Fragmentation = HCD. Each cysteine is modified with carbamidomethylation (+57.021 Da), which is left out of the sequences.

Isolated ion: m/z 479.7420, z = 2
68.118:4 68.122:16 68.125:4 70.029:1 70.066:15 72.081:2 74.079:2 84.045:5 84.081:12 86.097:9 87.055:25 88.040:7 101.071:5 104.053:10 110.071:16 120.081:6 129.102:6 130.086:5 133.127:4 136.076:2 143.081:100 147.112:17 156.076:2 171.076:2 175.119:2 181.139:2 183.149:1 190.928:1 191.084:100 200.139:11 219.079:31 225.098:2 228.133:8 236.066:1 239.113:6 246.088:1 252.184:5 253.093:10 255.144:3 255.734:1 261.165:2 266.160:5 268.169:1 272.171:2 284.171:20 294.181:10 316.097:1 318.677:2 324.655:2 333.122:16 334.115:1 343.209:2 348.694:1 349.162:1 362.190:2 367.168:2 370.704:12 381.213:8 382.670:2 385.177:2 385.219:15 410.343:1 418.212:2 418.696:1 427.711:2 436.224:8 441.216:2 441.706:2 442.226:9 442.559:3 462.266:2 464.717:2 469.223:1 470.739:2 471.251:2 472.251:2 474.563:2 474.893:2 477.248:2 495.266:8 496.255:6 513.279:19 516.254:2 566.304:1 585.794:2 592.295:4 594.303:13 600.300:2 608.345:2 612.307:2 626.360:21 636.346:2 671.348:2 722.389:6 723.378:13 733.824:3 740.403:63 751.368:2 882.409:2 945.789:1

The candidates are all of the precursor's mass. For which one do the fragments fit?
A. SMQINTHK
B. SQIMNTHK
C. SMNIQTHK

C fits best.

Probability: 99%
Peak assignments: 84.045 (imm(Q-17)) | 84.081 (imm(K-17)) | 86.097 (imm(L/I)) | 87.055 (imm(N)) | 101.071 (imm(Q)) | 104.053 (imm(M)) | 110.071 (imm(H)) | 129.102 (y1-18) | 130.086 (y1-17) | 147.112 (y1) | 191.084 (a2) | 200.139 (int NI-28) | 219.079 (b2) | 228.133 (int NI) | 239.113 (int TH) | 246.088 (int MN) | 266.160 (y2-18) | 284.171 (y2) | 316.097 (b3-17) | 333.122 (b3) | 349.162 (int QTH-18) | 362.190 (y6-17(2+)) | 367.168 (int QTH) | 370.704 (y6(2+)) | 385.219 (y3) | 427.711 (y7-17(2+)) | 436.224 (y7(2+)) | 470.739 (parent-18(2+)) | 495.266 (y4-18) | 496.255 (y4-17) | 513.279 (y4) | 608.345 (y5-18) | 626.360 (y5) | 722.389 (y6-18) | 723.378 (y6-17) | 740.403 (y6)